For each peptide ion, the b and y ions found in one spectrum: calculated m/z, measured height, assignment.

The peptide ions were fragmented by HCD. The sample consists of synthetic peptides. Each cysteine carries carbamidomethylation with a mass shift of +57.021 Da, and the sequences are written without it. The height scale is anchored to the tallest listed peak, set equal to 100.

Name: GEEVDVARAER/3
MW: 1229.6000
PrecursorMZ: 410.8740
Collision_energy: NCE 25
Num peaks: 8
175.119 2 y1
187.071 14 b2
301.672 4 y5++
316.114 2 b3
351.206 13 y6++
408.720 22 y7++
458.254 32 y8++
522.775 100 y9++

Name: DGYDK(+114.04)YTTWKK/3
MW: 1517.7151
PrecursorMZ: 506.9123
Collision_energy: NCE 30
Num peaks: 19
147.113 29 y1
173.056 35 b2
275.208 32 y2
281.671 8 y4++
332.195 12 y5++
336.119 14 b3
413.727 11 y6++
451.146 11 b4
461.287 35 y3
534.795 45 y7++
562.335 62 y4
592.309 100 y8++
663.382 74 y5
673.841 100 y9++
693.284 12 b5
702.351 51 y10++
826.446 48 y6
856.347 9 b6
1068.584 5 y7

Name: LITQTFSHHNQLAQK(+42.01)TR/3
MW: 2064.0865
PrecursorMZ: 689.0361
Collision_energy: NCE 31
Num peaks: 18
175.119 2 y1
227.175 17 b2
456.282 14 b4
569.310 3 y9++
574.331 3 y4
637.839 3 y10++
645.368 12 y5
654.328 3 b11++
681.355 9 y11++
754.889 12 y12++
758.452 8 y6
805.413 34 y13++
869.443 11 y14++
886.510 7 y7
919.966 100 y15++
976.508 4 y16++
1000.553 10 y8
1137.612 14 y9

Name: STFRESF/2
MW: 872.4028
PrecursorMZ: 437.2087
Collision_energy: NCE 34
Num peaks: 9
166.086 23 y1
189.087 13 b2
253.118 5 y2
492.257 10 b4
538.262 30 y4
621.299 9 b5
685.330 100 y5
708.331 6 b6
786.378 14 y6

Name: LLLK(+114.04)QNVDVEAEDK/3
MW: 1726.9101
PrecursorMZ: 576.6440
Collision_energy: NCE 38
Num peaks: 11
147.113 38 y1
227.175 78 b2
262.140 86 y2
391.182 32 y3
462.219 78 y4
591.262 70 y5
690.330 61 y6
805.357 100 y7
904.426 22 y8
1018.469 20 y9
1146.527 20 y10

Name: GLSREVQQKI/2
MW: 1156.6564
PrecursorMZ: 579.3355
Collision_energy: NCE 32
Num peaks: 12
132.102 3 y1
171.113 6 b2
260.197 34 y2
385.711 8 b7++
388.255 6 y3
414.246 4 b4
513.788 12 b9++
543.289 12 b5
642.357 43 b6
770.416 84 b7
898.474 100 b8
1026.569 6 b9

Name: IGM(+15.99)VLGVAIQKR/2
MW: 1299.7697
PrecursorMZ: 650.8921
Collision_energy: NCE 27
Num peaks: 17
175.119 12 y1
303.214 4 y2
318.148 35 b3
417.217 31 b4
431.272 8 y3
530.301 15 b5
544.357 12 y4
565.839 15 y10++
587.322 8 b6
594.350 31 y11++
615.394 31 y5
686.391 4 b7
714.462 15 y6
757.428 4 b8
771.484 100 y7
884.568 54 y8
983.636 19 y9

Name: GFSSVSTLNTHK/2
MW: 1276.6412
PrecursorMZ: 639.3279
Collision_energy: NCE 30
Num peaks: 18
147.113 3 y1
205.097 21 b2
284.172 8 y2
292.129 11 b3
379.161 14 b4
385.219 3 y3
400.717 2 y7++
478.230 2 b5
493.767 7 y9++
499.262 7 y4
537.283 14 y10++
610.817 2 y11++
612.346 7 y5
713.394 19 y6
800.426 100 y7
899.495 29 y8
986.527 20 y9
1073.559 19 y10

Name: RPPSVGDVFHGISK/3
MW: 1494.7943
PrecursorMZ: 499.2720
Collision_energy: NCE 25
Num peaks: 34
147.113 16 y1
219.627 1 b4++
234.145 20 y2
254.161 6 b2
269.161 2 b5++
271.158 30 y5++
297.672 7 b6++
344.692 36 y6++
347.229 3 y3
355.185 21 b7++
394.227 61 y7++
404.250 41 y4
404.719 16 b8++
438.246 29 b4
451.740 12 y8++
478.253 8 b9++
480.251 31 y9++
529.785 4 y10++
537.314 19 b5
541.309 64 y5
546.783 30 b10++
575.294 36 b11++
594.336 12 b6
621.828 4 y12++
631.836 32 b12++
670.354 27 y13++
675.352 43 b13++
688.378 66 y6
709.363 100 b7
787.446 8 y7
808.431 41 b8
902.473 6 y8
955.500 23 b9
959.495 12 y9